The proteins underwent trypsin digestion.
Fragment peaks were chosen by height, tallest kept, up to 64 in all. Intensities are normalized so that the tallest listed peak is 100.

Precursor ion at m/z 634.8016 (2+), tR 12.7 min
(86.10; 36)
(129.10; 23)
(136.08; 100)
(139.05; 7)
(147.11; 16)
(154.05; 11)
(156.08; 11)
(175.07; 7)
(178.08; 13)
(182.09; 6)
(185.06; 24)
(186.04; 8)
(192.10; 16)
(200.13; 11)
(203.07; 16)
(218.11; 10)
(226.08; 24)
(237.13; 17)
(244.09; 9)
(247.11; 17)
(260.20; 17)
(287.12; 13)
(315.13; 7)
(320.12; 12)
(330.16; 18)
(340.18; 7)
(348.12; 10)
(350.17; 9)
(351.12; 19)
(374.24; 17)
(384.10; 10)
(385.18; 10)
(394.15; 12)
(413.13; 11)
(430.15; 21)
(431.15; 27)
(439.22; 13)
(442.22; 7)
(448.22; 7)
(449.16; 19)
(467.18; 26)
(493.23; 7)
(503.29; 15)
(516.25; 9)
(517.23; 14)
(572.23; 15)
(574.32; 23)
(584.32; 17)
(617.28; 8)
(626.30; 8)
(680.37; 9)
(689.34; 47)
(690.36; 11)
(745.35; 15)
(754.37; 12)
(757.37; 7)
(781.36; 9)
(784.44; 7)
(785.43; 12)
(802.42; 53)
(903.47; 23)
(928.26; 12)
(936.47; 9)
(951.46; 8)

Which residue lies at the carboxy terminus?
Lysine, written K.

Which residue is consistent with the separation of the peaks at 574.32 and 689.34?
Gap of 115.02 observed, consistent with residue mass 115.03 for aspartate (D).

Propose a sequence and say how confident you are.
DSYTIDAENIK
Match confidence: very high

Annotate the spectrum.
[(147.11, "y1"), (260.20, "y2"), (374.24, "y3"), (503.29, "y4"), (574.32, "y5"), (689.34, "y6"), (802.42, "y7"), (903.47, "y8"), (203.07, "b2"), (467.18, "b4"), (129.10, "y1-H2O"), (185.06, "b2-H2O"), (348.12, "b3-H2O"), (449.16, "b4-H2O"), (175.07, "a2"), (626.30, "parent-NH3 2+"), (226.08, "int(EN-H2O)"), (244.09, "int(EN)"), (315.13, "int(AEN)"), (330.16, "int(TID)"), (430.15, "int(DAEN)"), (493.23, "int(YTID)"), (86.10, "immonium L/I"), (136.08, "immonium Y")]

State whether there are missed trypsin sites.
No.

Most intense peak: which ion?
m/z 136.08 is due to immonium Y, that is, the immonium ion of tyrosine.

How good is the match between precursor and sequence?
The mass error is -3.6 ppm, as the calculated m/z is 634.8039.

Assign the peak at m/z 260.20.
The signal at m/z 260.20 is annotated y2: the last 2 residues (IK), charge 1+.